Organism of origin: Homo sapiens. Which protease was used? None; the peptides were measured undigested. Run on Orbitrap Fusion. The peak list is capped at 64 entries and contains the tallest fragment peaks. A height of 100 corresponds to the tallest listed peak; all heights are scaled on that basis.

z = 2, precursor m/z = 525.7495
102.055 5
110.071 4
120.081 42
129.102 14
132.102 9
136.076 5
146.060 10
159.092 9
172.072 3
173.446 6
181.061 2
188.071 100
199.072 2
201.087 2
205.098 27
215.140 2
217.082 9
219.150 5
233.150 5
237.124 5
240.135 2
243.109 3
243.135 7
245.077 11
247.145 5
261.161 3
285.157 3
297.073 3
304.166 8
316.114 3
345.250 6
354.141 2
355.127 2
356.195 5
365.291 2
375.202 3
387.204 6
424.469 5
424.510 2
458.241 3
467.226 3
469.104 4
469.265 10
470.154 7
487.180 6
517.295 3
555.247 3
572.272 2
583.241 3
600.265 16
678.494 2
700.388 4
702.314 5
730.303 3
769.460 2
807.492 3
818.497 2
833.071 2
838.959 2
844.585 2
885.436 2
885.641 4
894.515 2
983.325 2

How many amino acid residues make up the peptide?
Length: 9 residues.

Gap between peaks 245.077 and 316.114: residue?
The difference is 71.037, which corresponds to alanine (A), residue mass 71.037.

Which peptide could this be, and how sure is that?
1) DEAGNLFVW	almost certain, 99%

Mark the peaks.
102.055 [imm E], 120.081 [imm F], 159.092 [imm W], 205.098 [y1], 217.082 [a2], 243.109 [int AGN], 245.077 [b2], 285.157 [int GNL], 304.166 [y2], 316.114 [b3], 355.127 [b4-H2O], 356.195 [int AGNL], 375.202 [int NLF], 470.154 [b5-NH3], 487.180 [b5], 572.272 [a6], 583.241 [b6-NH3], 600.265 [b6], 730.303 [b7-NH3]

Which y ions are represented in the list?
y1 and y2.

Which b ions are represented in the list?
b2, b3, b5 and b6.